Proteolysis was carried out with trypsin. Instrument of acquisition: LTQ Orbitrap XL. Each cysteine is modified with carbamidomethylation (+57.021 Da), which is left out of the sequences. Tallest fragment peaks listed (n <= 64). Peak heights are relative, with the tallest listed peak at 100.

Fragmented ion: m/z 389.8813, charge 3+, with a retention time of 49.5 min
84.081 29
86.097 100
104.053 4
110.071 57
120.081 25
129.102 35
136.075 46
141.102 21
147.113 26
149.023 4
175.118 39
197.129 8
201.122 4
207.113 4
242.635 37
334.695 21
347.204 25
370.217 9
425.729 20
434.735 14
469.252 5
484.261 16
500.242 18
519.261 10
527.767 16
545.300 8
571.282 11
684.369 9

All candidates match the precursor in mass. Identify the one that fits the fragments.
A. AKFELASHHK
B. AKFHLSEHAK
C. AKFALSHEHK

B
b and y ions matched in the spectrum: 2 for A, 6 for B and 3 for C.

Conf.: strong
Assignments: 86.097 is imm L/I | 110.071 is imm H | 242.635 is b4^2+ | 129.102 is y1-H2O | 84.081 is imm K-NH3 | 147.113 is y1 | 347.204 is b3 | 120.081 is imm F | 484.261 is b4 | 571.282 is y5 | 684.369 is y6 | 201.122 is y2-NH3